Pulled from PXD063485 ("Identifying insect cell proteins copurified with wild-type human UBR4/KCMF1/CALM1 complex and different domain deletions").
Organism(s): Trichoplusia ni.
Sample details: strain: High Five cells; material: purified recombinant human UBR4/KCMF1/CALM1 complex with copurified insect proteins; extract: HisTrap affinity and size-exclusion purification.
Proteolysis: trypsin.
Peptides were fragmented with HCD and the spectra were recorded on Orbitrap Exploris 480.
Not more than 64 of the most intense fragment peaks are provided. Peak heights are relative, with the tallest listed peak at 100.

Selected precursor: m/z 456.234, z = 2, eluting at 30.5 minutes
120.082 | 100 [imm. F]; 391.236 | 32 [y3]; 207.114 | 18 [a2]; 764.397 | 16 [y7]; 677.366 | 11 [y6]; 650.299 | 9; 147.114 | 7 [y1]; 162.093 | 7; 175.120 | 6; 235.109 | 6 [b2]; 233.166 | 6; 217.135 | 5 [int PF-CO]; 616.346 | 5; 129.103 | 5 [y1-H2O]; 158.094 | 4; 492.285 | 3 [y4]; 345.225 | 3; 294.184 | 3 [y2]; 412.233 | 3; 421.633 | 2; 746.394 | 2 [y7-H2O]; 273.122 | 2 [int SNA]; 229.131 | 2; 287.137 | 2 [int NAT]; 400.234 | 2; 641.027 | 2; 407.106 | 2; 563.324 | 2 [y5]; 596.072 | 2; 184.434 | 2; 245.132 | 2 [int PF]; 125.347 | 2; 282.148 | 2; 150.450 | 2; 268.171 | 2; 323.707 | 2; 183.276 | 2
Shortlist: {"FSNATPFK": 0.99}
Modified residues: none
Elemental formula: C43H62N10O12
Monoisotopic mass: 910.4549 Da
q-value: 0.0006
Taxon: Trichoplusia ni
Residues the ladder does not order: none